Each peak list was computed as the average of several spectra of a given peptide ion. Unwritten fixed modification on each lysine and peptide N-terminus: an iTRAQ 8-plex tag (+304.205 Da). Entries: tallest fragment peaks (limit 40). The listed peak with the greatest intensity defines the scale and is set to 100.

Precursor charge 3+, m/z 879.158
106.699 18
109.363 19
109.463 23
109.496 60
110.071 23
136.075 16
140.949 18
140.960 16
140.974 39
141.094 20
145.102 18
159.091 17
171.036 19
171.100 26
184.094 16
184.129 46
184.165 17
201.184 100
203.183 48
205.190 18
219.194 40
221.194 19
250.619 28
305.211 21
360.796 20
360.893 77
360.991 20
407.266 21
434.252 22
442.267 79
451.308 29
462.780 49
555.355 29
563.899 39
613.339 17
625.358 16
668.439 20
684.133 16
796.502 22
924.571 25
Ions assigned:
* 110.071 = immonium H
* 305.211 = tag ion
* 442.267 = b1
* 451.308 = y1
* 462.780 = b5^2
* 555.355 = b2
* 625.358 = b8-NH3^2
* 668.439 = b3
* 796.502 = b4
* 924.571 = b5
Top candidate: HILQQLQTM[Oxidation]N[Deamidated]IVDLDTK
Confidence: tentative
Alternative assignments: HILQQLQ[Deamidated]TM[Oxidation]NIVDLDTK [speculative]
These differ only in where the modification sits.
Protein's organism: Arabidopsis thaliana

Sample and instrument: The sample is from Arabidopsis thaliana. Fragmented using HCD.